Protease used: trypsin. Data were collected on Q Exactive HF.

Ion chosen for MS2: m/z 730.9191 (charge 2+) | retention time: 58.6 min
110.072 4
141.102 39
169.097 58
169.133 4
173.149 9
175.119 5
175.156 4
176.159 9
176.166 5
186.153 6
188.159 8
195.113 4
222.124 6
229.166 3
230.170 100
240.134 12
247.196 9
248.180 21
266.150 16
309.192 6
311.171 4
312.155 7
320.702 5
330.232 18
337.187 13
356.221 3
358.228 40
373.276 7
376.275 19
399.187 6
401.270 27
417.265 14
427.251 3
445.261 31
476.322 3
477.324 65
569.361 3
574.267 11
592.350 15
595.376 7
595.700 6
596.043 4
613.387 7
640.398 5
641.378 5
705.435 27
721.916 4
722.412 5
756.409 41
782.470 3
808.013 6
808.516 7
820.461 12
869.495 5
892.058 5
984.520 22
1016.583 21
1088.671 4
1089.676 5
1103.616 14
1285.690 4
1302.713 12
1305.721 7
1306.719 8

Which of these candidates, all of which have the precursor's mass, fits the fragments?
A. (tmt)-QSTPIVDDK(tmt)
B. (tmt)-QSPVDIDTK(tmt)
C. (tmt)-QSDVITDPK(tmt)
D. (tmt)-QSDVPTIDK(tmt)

Selected: B, (tmt)-QSPVDIDTK(tmt). Matched ions (b and y): 5 for A, 13 for B, 5 for C and 7 for D.

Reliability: 0.99
Fragment matches: 230.17 tag ion, 477.32 y2, 756.41 b5, 358.23 b1, 445.26 b2, 705.44 y4, 984.52 b7, 1016.58 y7, 376.28 y1, 330.23 a1, 592.35 y3, 1103.62 y8, 417.27 a2, 820.46 y5, 613.39 a4, 312.16 PVD internal, 399.19 SPVD internal, 641.38 b4, 869.50 b6, 722.41 prec-NH3++, 721.92 prec-H2O++, 427.25 b2-H2O